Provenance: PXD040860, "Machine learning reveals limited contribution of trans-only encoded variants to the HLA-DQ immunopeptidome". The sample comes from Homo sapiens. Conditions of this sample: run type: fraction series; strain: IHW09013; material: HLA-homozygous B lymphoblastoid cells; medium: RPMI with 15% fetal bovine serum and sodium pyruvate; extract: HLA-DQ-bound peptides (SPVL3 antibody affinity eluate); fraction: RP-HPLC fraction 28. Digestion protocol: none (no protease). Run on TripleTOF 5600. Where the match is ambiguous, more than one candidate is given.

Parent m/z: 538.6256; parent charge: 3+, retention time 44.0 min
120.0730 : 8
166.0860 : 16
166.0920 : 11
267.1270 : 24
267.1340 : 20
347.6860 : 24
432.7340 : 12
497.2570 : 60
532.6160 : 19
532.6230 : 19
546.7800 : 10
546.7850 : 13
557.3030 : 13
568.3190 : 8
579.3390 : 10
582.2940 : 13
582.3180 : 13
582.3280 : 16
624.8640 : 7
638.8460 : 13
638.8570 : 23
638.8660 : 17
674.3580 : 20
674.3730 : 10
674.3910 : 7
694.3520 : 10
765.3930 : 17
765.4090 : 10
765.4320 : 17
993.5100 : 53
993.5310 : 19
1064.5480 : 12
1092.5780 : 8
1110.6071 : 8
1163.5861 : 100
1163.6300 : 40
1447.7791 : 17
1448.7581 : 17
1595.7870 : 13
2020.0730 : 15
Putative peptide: DSRVVHAVEVALATF
Estimated confidence: firm
Alternatives: none in contention
Modifications: none
Chemical formula: C72H116N20O22
Monoisotopic mass: 1612.8573 Da
Intensity explained: 48%
Bonds covered: 10 of 14
Species: Bos taurus
Measured neutral mass: 1612.855 Da
Assignments: 166.0860: y1, 267.1340: y2, 557.3030: b5, 694.3520: b6, 347.6860: b6 2+, 765.3930: b7, 432.7340: b8 2+, 993.5100: b9, 497.2570: b9 2+, 1092.5780: b10, 546.7850: b10 2+, 1163.6300: b11, 582.3180: b11 2+, 638.8570: b12 2+, 674.3730: b13 2+, 1448.7581: b14, 532.6230: precursor-H2O 3+